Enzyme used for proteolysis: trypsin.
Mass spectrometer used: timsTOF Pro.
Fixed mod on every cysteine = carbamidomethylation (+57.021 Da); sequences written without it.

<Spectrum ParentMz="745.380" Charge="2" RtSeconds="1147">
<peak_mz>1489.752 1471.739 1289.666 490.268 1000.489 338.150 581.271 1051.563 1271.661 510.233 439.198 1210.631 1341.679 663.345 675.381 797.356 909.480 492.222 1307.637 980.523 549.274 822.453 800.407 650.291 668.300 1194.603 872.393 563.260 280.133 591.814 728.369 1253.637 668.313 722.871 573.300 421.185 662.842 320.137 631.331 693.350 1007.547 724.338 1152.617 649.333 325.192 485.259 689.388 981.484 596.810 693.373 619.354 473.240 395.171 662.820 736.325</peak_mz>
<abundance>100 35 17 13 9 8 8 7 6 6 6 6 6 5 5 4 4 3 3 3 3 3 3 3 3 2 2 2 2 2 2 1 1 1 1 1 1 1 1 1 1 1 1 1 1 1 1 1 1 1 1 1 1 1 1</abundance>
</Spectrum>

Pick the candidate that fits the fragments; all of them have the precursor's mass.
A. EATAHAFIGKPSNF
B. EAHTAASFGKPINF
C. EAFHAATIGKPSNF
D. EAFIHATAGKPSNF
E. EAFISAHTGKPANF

Option B.

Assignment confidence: confident, 99%
Peaks accounted for: 280.133 y2 | 490.268 y4 | 675.381 y6 | 822.453 y7 | 909.480 y8 | 980.523 y9 | 1051.563 y10 | 1152.617 y11 | 1289.666 y12 | 338.150 b3 | 439.198 b4 | 510.233 b5 | 581.271 b6 | 668.300 b7 | 872.393 b9 | 1000.489 b10 | 549.274 b11++ | 1210.631 b12 | 662.842 b13++ | 473.240 y4-NH3 | 1271.661 y12-H2O | 320.137 b3-H2O | 421.185 b4-H2O | 492.222 b5-H2O | 563.260 b6-H2O | 650.291 b7-H2O | 797.356 b8-H2O | 596.810 b12-H2O++ | 1307.637 b13-NH3 | 1489.752 prec